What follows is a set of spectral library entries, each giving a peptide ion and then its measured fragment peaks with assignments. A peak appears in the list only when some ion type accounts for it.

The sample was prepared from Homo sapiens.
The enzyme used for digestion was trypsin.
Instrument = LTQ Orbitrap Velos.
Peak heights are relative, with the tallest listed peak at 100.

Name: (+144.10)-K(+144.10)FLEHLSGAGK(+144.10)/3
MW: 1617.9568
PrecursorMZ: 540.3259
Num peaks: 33
110.071 61 immonium H
120.081 5 immonium F
223.155 4 int. HL-CO
249.098 4 int. EH-H2O
251.150 6 int. HL
267.108 4 int. EH
291.215 28 y1
339.231 4 b3++
348.236 15 y2
398.229 2 y7-H2O++
402.248 3 y3-NH3
403.755 27 b4++
407.241 5 y7++
417.305 4 b1
419.272 10 y3
458.286 70 y4-H2O
463.281 5 b5-H2O++
472.284 81 b5++
476.295 33 y4
528.826 9 b6++
534.323 12 precursor-H2O+++
545.318 7 y5-H2O
563.328 100 y5
572.345 5 b7++
591.850 3 b8-H2O++
600.857 2 b8++
649.462 4 a3
658.402 3 y6-H2O
676.410 28 y6
806.502 44 b4
813.478 3 y7
915.570 3 a5
943.556 4 b5
Chance of being right: 0.99

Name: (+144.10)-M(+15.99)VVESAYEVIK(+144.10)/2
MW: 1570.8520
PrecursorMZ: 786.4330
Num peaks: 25
136.076 36 immonium Y
145.108 54 intact tag
264.152 4 a1
273.205 7 y1-H2O
291.215 100 y1
292.145 43 b1
327.217 9 b2-CH4SO
391.214 22 b2
404.299 71 y2
426.284 32 b3-CH4SO
451.182 9 int. ESAY
462.286 12 a3
490.282 14 b3
503.368 31 y3
555.328 24 b4-CH4SO
614.400 8 y4-H2O
619.324 9 b4
632.411 9 y4
642.356 9 b5-CH4SO
688.343 6 b5-H2O
706.358 5 b5
713.396 9 b6-CH4SO
759.377 7 b6-H2O
777.391 4 b6
795.476 8 y5
Chance of being right: 0.99